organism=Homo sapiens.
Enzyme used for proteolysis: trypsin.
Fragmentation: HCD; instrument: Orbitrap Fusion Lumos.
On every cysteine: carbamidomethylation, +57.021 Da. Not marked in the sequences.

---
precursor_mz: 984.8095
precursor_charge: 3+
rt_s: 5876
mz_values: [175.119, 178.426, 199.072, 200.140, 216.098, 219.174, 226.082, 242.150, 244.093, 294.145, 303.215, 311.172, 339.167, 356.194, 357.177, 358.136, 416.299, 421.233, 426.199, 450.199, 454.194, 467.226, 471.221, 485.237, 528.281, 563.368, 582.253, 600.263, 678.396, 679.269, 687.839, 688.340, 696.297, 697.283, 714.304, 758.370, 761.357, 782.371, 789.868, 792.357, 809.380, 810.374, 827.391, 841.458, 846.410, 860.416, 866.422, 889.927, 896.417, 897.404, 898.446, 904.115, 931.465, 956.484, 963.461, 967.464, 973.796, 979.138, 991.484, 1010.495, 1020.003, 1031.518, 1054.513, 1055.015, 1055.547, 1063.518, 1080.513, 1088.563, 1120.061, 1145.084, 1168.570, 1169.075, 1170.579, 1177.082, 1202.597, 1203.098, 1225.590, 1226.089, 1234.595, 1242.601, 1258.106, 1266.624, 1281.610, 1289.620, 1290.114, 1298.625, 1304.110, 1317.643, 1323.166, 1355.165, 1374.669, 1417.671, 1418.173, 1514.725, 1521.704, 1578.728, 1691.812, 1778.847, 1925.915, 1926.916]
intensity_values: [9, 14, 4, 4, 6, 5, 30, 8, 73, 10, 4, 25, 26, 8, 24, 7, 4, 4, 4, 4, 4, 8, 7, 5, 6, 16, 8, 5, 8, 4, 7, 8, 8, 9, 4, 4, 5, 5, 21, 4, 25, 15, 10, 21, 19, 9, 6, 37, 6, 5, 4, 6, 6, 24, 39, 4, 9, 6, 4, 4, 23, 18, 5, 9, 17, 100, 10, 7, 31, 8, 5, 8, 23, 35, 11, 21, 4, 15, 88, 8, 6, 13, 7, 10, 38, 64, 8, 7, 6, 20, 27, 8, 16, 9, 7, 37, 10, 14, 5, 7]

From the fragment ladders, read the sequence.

Given a precursor m/z of 984.8095 and a charge of 3+, the neutral mass equals 2951.407 Da.

y series, C-terminal residue first, counted from water plus a proton (19.018):
y1 175.119: +156.101 = R
y2 303.215: +128.096 = K
y3 416.299: +113.084 = L/I
y4 563.368: +147.069 = F
y5 678.396: +115.028 = D
y6 841.458: +163.062 = Y
y7 956.484: +115.026 = D
y8 1055.547: +99.063 = V
y9 1170.579: +115.032 = D
y10 1317.643: +147.064 = F
y12 1521.704: +204.061 = a gap, perhaps G + M(+15.99)
y14 1691.812: +170.108 = a gap, perhaps A + V, or G + L/I
y15 1778.847: +87.035 = S
y16 1925.915: +147.068 = F
Interval from the last y ion to the full peptide (MH+): 1026.50 = residues not identified by this step

b ions in order from the N-terminus, measured from a proton (1.007):
b2 244.093: +243.086 = a gap, perhaps D + Q, or E + N, or G + W
b3 357.177: +113.084 = L/I
b4 485.237: +128.060 = Q
b5 600.263: +115.026 = D
b6 714.304: +114.041 = N
b7 827.391: +113.087 = L/I

Given the precursor mass, the b ion at 827.391 and the y ion at 1925.915 break bonds that are 200.12 apart: a gap, perhaps L/I + S, or T + V

These singly charged ions give only part of the sequence: <gap 243.086>LQDNL<gap 200.12>FS<gap 170.108><gap 204.061>FDVDYDFLKR. Leu and Ile weigh the same, so both are written L.

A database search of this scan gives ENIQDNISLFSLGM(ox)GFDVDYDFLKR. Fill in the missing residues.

The gap of 243.086 is EN, calculated 243.086.
The gap of 200.12 is SL, calculated 200.116.
The gap of 170.108 is LG, calculated 170.106.
The gap of 204.061 is M(ox)G, calculated 204.057.
The whole peptide comes to 2951.401 Da, against 2951.407 measured.

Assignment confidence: 99%
Peaks accounted for: y18(2+) (1063.52) | y21(2+) (1234.60) | b2 (244.09) | y22(2+) (1298.63) | y16(2+) (963.46) | y22-17(2+) (1290.11) | y15(2+) (889.93) | y20(2+) (1177.08) | y19(2+) (1120.06) | b2-18 (226.08) | b3-18 (339.17) | b7-18 (809.38) | y7 (956.48) | b3 (357.18) | y9 (1170.58) | y17(2+) (1020.00) | y21-64(2+)+i (1203.10) | y13(2+) (789.87) | y6 (841.46) | y23(2+) (1355.17) | y14(2+) (846.41) | y18-64(2+) (1031.52) | y8 (1055.55) | y4 (563.37) | y21-17(2+) (1226.09) | y15 (1778.85) | y22-64(2+) (1266.62) | y21-64(2+) (1202.60) | b7 (827.39) | y14 (1691.81) | y22-18(2+) (1289.62) | y13-64 (1514.73) | y1 (175.12) | b6-17 (697.28) | y18-17(2+) (1055.02) | internal IQ (242.15) | b6-18 (696.30) | y5 (678.40) | y20-64(2+) (1145.08) | b5-18 (582.25) | y11(2+)+i (688.34) | b4-18 (467.23) | internal NIQ (356.19) | y20-17(2+)+i (1169.08) | y12 (1521.70) | internal QDN (358.14) | y16+i (1926.92) | y10 (1317.64) | y11(2+) (687.84) | internal NIQD (471.22) | y16-64(2+) (931.47) | precursor-17(3+) (979.14) | y8(2+) (528.28) | y23-64(2+) (1323.17) | b8-18 (896.42) | a2 (216.10) | b5 (600.26) | b8-17 (897.40) | y18-18(2+) (1054.51) | y20-17(2+) (1168.57) | y16 (1925.92) | b4 (485.24) | y12(2+) (761.36) | y21-18(2+) (1225.59) | y2 (303.22) | y6(2+) (421.23) | y3-17(2+) (200.14) | y3 (416.30) | b6 (714.30)